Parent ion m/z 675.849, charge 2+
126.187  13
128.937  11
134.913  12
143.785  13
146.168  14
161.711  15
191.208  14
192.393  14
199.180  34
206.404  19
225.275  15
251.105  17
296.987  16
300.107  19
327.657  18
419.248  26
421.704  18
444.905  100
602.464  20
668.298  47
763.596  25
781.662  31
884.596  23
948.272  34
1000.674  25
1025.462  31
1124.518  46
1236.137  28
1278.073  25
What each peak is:
668.298 y5
1025.462 y8 +EDI
1124.518 y9 +V
199.180 a2
Peptide candidates:
  ILVEDISNEYR | probable
Share of listed intensity explained: 22% | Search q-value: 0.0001 | Order not shown by the fragments: E4-I6, S7-R11

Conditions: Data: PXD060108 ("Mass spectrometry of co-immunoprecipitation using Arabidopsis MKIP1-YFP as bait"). The sample was prepared from Arabidopsis thaliana. Experimental condition: strain: Col-0; extract: anti-YFP co-immunoprecipitate. The digestion used trypsin. The spectra were recorded on Q Exactive. Processing: isotope clusters collapsed and converted to charge 1; other peaks left as measured.